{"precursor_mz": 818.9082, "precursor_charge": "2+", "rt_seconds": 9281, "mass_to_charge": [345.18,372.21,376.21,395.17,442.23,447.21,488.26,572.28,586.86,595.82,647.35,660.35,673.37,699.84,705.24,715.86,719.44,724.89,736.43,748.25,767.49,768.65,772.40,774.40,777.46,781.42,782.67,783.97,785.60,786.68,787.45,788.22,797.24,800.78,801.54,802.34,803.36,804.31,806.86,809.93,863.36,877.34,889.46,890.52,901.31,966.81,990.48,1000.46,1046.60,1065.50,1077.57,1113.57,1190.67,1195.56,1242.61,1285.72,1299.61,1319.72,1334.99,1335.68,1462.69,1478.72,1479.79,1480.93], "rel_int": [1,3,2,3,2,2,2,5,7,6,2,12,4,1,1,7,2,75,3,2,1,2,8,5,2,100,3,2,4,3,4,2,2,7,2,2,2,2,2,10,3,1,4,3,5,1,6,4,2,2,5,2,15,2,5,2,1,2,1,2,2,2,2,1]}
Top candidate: (tmt)-DVQTTDTSIEELG
Estimated probability: 90%
Competing matches: nothing close
Modifications: a TMT 6/10/11-plex tag on the N-terminus | Theoretical neutral mass: 1635.8042 Da | Mass error: -1.4 ppm | Protein: Stomatin-like protein 2, mitochondrial (Stoml2, Q4FZT0) | Protein's organism: Rattus norvegicus | Measured neutral mass: 1635.802 Da | Cleavage: one end was not made by the enzyme | Residues the ladder does not order: D1-Q3, E11-G13
Labelled peaks: 447.21: y4+; 572.28: b3+; 673.37: b4+; 748.25: y7+; 774.40: b5+; 809.93: parent-H2O++; 863.36: y8+; 889.46: b6+; 990.48: b7+; 1065.50: y10+; 1077.57: b8+; 1190.67: b9+; 1319.72: b10+

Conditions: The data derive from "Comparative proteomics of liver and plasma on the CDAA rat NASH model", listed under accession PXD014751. Source organism: Rattus norvegicus. Conditions of this sample: strain: Han Wistar (RjHan:WI); time: 12 weeks on diet; diet: CDAA and CSAA animals mixed in one TMT plex. Proteins were subjected to digestion with trypsin. Instrument: Orbitrap Fusion Lumos (fragmentation by CID). MS2 resolution: low (0.5 m/z tolerance).